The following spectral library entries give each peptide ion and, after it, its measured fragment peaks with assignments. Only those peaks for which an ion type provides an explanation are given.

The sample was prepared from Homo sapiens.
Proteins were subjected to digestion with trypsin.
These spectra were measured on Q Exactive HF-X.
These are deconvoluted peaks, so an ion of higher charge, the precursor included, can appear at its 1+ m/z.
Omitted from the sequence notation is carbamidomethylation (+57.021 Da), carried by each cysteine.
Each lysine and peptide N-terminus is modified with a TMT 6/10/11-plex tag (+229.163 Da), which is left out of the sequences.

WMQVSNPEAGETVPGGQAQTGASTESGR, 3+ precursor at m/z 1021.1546
155.081 24 internal PG
175.119 24 y1
187.071 23 internal GE
199.108 64 internal PE-CO
212.103 44 internal NP
227.102 202 internal PE
230.170 29 cleaved tag
232.140 24 y2
258.108 18 internal EAG
270.108 77 internal GET-H2O
288.119 21 internal GET
298.140 151 internal PEA
319.172 76 y3
323.135 22 internal NPE-H2O
340.161 97 internal PGGQ
341.145 72 internal NPE
355.161 38 internal PEAG
411.198 42 internal PGGQA
416.249 48 b1
448.215 22 y4
484.203 39 internal PEAGE
539.257 37 internal PGGQAQ
547.290 68 b2
549.262 25 y5
636.294 63 y6
647.355 24 a3
675.349 216 b3
707.332 27 y7
746.422 28 a4
764.353 102 y8
774.417 259 b4
843.439 74 b5-H2O
861.450 177 b5
865.400 121 y9
947.497 60 a6
957.480 149 b6-H2O
975.493 623 b6
993.458 71 y10
1064.496 95 y11
1072.545 44 b7
1184.561 103 b8-NH3
1201.587 134 b8
1249.574 33 y13
1255.599 37 b9-NH3
1272.624 60 b9
1306.595 52 y14
1329.645 37 b10
1385.634 73 y15-H2O
1403.649 999 y15
1458.686 31 b11
1502.717 41 y16
1541.723 37 b12-H2O
1559.735 32 b12
Posterior probability: 99%

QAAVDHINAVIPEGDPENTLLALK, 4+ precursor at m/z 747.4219
110.071 145 immonium H
198.087 46 internal NT-H2O
199.108 83 internal PE-CO
215.103 67 internal VD
216.098 60 internal NT
227.103 199 internal PE
230.170 267 cleaved tag
285.156 34 internal NAV
341.146 119 internal PEN
358.228 38 b1
376.276 536 y1
399.151 277 internal PEGD
442.193 40 internal PENT
489.360 352 y2
560.397 439 y3
566.310 27 b9-H2O^2+
599.371 32 b4
625.247 41 internal PEGDPE
673.481 429 y4
714.397 203 b5
786.565 71 y5
823.463 72 a6
851.457 455 b6
887.612 29 y6
964.541 199 b7
1078.584 528 b8
1121.626 87 a9
1149.621 999 b9
1220.694 195 a10
1248.690 871 b10
1333.782 66 a11
1361.774 500 b11
1759.918 124 b15
2183.096 33 b19-H2O
Posterior probability: 99%